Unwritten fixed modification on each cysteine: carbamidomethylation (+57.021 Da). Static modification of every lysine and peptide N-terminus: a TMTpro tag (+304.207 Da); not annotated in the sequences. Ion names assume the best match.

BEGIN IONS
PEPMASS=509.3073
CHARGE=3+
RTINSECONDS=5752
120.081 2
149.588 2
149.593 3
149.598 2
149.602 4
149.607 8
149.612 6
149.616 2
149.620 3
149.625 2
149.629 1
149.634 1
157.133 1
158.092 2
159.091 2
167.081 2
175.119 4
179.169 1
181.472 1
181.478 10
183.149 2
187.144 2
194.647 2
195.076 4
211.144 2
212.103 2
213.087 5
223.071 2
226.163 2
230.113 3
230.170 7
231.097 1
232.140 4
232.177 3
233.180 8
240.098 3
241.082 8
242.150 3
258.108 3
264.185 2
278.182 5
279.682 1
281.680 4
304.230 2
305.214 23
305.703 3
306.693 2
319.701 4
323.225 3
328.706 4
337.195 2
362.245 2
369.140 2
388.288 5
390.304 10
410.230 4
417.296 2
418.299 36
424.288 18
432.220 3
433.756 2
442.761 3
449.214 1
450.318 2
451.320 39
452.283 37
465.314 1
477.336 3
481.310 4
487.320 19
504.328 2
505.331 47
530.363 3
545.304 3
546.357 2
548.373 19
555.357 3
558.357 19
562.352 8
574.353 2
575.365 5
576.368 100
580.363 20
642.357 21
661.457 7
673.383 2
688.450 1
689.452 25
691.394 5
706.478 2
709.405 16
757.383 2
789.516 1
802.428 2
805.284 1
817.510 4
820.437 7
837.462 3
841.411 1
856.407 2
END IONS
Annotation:
451.320: y1
226.163: y1(2+)
580.363: y2
709.405: y3
837.462: y4
418.299: b1
505.331: b2
576.368: b3
689.452: b4
817.510: b5
562.352: y2-H2O
281.680: y2-H2O(2+)
691.394: y3-H2O
820.437: y4-NH3
410.230: y4-H2O(2+)
487.320: b2-H2O
558.357: b3-H2O
390.304: a1
477.336: a2
548.373: a3
661.457: a4
789.516: a5
230.113: int. QE-CO
240.098: int. QE-H2O
242.150: int. LQ
258.108: int. QE
305.214: tag ion
Top candidate: LSALQEEK
Est. probability: 0.99
Elemental formula: C55[13C]14H118N12[15N]4O21; Theoretical neutral mass: 1524.9009 Da; Error: -0.5 ppm; Intensity explained: 61%; Cleavages seen: 7 of 7; Protein: G protein pathway suppressor 2 (Gps2, Q921N8)

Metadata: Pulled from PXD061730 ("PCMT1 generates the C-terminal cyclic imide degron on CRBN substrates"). The study's record names Homo sapiens and Mus musculus. Experimental condition: run type: fraction series; material: hippocampus; tmt channels: wild type and Crbn knockout mice (4 each); fraction: 7. Proteins were subjected to digestion with trypsin. The peptide ions were fragmented by HCD; the mass spectrometer was Orbitrap Eclipse.